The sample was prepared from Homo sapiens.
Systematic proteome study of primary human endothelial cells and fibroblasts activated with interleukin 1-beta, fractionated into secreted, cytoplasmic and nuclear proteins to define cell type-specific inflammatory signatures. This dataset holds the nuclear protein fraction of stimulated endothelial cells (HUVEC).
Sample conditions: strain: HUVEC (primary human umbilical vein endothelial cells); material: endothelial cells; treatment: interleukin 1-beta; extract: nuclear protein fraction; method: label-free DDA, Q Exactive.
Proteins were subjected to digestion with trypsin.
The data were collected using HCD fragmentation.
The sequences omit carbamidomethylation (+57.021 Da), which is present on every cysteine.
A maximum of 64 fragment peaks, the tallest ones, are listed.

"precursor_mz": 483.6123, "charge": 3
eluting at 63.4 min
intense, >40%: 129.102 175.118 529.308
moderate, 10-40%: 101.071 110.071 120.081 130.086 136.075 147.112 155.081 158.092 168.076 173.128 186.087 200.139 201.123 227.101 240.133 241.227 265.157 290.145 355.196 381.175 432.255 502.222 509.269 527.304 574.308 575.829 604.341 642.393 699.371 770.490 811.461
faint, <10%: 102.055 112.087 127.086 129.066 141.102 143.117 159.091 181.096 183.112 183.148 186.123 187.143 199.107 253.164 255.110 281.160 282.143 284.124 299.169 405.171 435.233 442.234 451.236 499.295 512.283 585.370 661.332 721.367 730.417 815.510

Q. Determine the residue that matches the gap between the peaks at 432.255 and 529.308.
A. Between the peaks lies a gap of 97.053, matching proline (P), for which the residue mass is 97.053.

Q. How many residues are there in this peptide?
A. 14 amino acid residues.

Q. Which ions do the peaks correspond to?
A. a1 = 101.07; immonium E = 102.06; immonium R-NH3 = 112.09; a2 = 158.09; b2-H2O = 168.08; y1 = 175.12; b2 = 186.09; y5(2+) = 265.16; b3-H2O = 281.16; b3-NH3 = 282.14; internal GPE = 284.12; b3 = 299.17; internal PEK = 355.20; internal PGPE = 381.18; y4 = 432.26; b5-H2O = 435.23; internal PGPEK = 509.27; y5-NH3 = 512.28; y10(2+) = 527.30; y5 = 529.31; y11(2+) = 575.83; y6 = 642.39; b7-H2O = 661.33; y7 = 770.49

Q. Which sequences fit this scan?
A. QGLPGPEKLPGSLR, probability 99%

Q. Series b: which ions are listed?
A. b2 and b3.